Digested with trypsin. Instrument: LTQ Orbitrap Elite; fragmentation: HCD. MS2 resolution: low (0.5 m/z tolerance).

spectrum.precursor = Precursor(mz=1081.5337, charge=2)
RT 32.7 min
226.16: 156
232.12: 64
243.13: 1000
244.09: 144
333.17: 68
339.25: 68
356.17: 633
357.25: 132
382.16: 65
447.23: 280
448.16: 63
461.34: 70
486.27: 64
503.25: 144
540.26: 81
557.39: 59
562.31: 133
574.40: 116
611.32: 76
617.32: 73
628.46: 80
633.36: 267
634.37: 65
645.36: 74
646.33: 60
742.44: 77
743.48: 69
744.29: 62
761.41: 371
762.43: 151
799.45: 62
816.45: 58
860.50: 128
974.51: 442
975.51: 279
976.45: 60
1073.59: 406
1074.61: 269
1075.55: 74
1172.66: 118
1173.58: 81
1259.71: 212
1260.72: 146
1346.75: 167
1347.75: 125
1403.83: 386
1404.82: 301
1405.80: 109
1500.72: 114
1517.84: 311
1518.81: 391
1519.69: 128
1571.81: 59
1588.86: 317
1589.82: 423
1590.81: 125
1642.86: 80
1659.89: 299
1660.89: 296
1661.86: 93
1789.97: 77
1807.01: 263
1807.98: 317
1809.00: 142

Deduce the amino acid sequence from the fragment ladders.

A precursor at m/z 1081.5337 with charge 2+ means a neutral mass of 2161.053 Da.

y series | from C-terminus | start H2O + H+ (19.018):
y2 232.12: +213.10 = tentatively G + R, or N + V, order unknown
y3 333.17: +101.05 = T
y4 447.23: +114.06 = N
y5 562.31: +115.08 = D
y6 633.36: +71.05 = A
y7 761.41: +128.05 = K/Q
y8 860.50: +99.09 = V
y9 974.51: +114.01 = N
y10 1073.59: +99.08 = V
y11 1172.66: +99.07 = V
y12 1259.71: +87.05 = S
y13 1346.75: +87.04 = S
y14 1403.83: +57.08 = G
y15 1517.84: +114.01 = N
y16 1588.86: +71.02 = A
y17 1659.89: +71.03 = A
y18 1807.01: +147.12 = F
Last y ion to MH+: 355.05 = a gap of unknown composition

b fragments, read from the N-terminus, starting with one proton (1.007):
b2 243.13: +242.12 = tentatively E + L/I, or K/Q + N, order unknown
b3 356.17: +113.04 = L/I
b4 503.25: +147.08 = F
b5 574.40: +71.15 = A
b6 645.36: +70.96 = A
b8 816.45: +171.09 = tentatively G + N, order unknown

So far the sequence reads (242.12 Da)LFAANGSSVVNV(K/Q)ADNT(213.10 Da), with masses in place of the unread parts. L is written for L/I.

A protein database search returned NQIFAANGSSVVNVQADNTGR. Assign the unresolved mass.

The gap of 242.12 is NQ, calculated 242.102.
The gap of 213.10 is GR, calculated 213.123.
Its calculated mass is 2161.051 Da, and the precursor gives 2161.053.

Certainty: 99%
Assignments: b2-NH3 226.16, y2 232.12, b2 243.13, y3 333.17, b3-NH3 339.25, b3 356.17, b3 M+1 357.25, y4 447.23, y4 M+1 448.16, b4-NH3 486.27, b4 503.25, b5-NH3 557.39, y5 562.31, b5 574.40, a6 617.32, b6-NH3 628.46, y6 633.36, y6 M+1 634.37, b6 645.36, b7-NH3 742.44, y7 761.41, y7 M+1 762.43, b8-NH3 799.45, b8 816.45, y8 860.50, y9 974.51, y9 M+1 975.51, y10 1073.59, y10 M+1 1074.61, y11 1172.66, y11 M+1 1173.58, y12 1259.71, y12 M+1 1260.72, y13 1346.75, y13 M+1 1347.75, y14 1403.83, y14 M+1 1404.82, y15-NH3 1500.72, y15 1517.84, y16-NH3 1571.81, y16 1588.86, y17-NH3 1642.86, y17 1659.89, y17 M+1 1660.89, y18-NH3 1789.97, y18 1807.01, y18 M+1 1807.98